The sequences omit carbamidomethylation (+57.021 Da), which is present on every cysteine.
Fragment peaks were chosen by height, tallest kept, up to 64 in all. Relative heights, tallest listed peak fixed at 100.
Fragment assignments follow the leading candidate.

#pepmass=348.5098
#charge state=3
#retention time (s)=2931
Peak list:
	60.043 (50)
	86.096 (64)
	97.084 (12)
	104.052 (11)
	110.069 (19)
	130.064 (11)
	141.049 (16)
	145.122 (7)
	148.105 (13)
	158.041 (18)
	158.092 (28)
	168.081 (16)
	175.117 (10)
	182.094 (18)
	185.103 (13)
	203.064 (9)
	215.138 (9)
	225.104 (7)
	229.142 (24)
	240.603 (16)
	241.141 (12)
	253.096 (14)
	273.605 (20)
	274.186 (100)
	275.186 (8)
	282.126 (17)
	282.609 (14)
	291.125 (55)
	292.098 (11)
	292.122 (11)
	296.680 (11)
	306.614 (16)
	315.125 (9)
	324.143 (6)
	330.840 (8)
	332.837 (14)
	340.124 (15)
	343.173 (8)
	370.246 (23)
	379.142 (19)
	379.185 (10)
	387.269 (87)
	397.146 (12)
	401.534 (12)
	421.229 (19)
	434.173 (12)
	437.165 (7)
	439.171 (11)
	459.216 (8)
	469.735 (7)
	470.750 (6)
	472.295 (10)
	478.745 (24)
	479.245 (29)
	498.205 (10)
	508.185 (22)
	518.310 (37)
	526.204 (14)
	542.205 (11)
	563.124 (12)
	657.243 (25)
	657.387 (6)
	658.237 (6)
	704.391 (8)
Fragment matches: {"y1 +R": 175.117, "y2 +V": 274.186, "y3 +L": 387.269, "y4 +M": 518.310, "y5 +W": 704.391, "y6 2+ +H": 421.229, "y7 2+ +D": 478.745, "b2 +SD": 203.064, "b3 +H": 340.124, "b4 +W": 526.204, "b5 +M": 657.243, "y1-NH3": 158.092, "y3-NH3": 370.246, "y7-H2O 2+": 469.735, "a1": 60.043, "a4": 498.205, "int. HW": 324.143, "int. DHW": 439.171, "L/I immonium": 86.096, "M immonium": 104.052, "H immonium": 110.069, "y7 2+ iso1": 479.245}
Peptide matches:
* SDHWMLVR - 0.99
PTMs: none
Mass error: +5.5 ppm
Explained intensity: 52%
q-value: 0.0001

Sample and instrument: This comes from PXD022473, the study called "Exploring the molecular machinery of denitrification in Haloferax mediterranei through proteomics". The sample material stems from Haloferax mediterranei ATCC 33500. Recorded for this sample: strain: R-4 (ATCC 33500); material: membrane fraction (detergent micelles); genotype: wild type; treatment: anaerobic with 50 mM nitrate (denitrifying); time: 6 days anaerobic incubation; medium: 20% salt water with 0.5% yeast extract; extract: Triton X-100 solubilised membrane proteins; method: reversed-phase peptide LC, positive ESI QTOF, Auto MS/MS. The enzyme used for digestion was trypsin. The fragmentation method was CID.